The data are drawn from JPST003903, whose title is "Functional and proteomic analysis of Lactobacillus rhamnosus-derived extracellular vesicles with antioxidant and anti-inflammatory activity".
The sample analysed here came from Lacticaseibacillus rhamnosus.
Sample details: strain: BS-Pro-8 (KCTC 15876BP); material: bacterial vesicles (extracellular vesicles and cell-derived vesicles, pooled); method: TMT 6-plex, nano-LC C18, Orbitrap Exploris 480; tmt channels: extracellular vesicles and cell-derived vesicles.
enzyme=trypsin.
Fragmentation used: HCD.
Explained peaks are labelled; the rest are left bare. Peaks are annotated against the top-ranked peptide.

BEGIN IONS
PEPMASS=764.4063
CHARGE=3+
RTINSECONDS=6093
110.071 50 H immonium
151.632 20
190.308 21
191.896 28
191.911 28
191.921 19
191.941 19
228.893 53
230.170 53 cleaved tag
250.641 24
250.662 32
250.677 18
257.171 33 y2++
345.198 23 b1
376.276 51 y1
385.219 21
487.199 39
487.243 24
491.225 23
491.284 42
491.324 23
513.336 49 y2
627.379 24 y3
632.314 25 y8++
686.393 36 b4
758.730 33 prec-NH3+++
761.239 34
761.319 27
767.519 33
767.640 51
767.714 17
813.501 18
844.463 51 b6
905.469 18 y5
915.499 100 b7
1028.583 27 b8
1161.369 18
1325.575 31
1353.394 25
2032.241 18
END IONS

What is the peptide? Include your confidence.
(tmt)-DLLDTGAITQEDYNHK(tmt)
Probability: 0.99

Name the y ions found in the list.
y1, y2, y3, y5 and y8.